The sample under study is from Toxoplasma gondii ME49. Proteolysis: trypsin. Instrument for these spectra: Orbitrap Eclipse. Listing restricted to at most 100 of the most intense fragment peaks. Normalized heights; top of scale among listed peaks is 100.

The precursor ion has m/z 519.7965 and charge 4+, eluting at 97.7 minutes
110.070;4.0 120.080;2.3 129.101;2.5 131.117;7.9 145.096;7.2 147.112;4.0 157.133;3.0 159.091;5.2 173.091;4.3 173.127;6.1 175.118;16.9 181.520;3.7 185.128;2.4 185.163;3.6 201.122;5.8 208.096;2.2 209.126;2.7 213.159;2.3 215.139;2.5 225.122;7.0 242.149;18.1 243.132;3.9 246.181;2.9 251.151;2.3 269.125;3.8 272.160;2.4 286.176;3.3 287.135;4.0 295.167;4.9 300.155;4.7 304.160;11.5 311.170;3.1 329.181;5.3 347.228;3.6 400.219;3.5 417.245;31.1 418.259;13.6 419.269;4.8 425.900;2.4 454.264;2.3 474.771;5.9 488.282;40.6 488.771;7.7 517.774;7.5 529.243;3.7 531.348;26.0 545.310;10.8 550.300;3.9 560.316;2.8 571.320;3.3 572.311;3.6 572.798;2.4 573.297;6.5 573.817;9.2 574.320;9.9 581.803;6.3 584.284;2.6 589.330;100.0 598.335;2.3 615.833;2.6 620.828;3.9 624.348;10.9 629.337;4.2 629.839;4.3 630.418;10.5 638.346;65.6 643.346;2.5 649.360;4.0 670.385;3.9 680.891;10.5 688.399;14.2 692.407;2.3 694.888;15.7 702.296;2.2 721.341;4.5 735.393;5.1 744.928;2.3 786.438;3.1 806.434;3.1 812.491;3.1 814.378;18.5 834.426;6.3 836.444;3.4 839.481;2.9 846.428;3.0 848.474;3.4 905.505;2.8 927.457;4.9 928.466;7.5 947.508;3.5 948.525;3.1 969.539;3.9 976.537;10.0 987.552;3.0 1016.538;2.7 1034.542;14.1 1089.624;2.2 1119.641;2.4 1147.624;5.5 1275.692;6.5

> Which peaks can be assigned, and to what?
y1 +R 175.12, y2 +E 304.16, y3 +L 417.25, y3++ 209.13, y4 +A 488.28, y5 +T 589.33, y5++ 295.17, y6 +V 688.40, y9 +GEI 987.55, b2 +LQ 242.15, b3 +S 329.18, b6 +LLH 692.41, b7 +F 839.48, b8 +H 976.54, b8++ 488.77, b9 +I 1089.62, b9++ 545.31, b10++ +G 573.82, b11 +E 1275.69, b11++ 638.35, b11+++ 425.90, b12++ +I 694.89, y2-NH3 287.14, y3-NH3 400.22, y5-H2O 571.32, y5-NH3 572.31, y6-H2O 670.39, y9-H2O 969.54, b2-NH3 225.12, b3-H2O 311.17, b11-H2O++ 629.34, b11-NH3++ 629.84, b14-NH3++ 786.44, internal-TA-CO 145.10, internal-AL-CO 157.13, internal-TA 173.09, internal-SL-CO 173.13, internal-AL 185.13, internal-IV-CO 185.16, internal-SL 201.12, internal-IV 213.16, internal-EI-CO 215.14, internal-EI 243.13, internal-LH 251.15, internal-VTA 272.16, internal-TAL 286.18, internal-IGE 300.16, H immonium 110.07, F immonium 120.08, b10++ isotope 574.32

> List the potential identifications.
{"LQSLLHFHIGEIVTALER": "very strong"}
Apparently also in the isolation window: LPAC[+57.0215]SLGDLVLATVK, 3+, precursor 519.63. Ions: y1 147.11, y2 246.18, y3 347.23, b5 529.24, y5 531.35, y6 630.42, b8 814.38, b9 927.46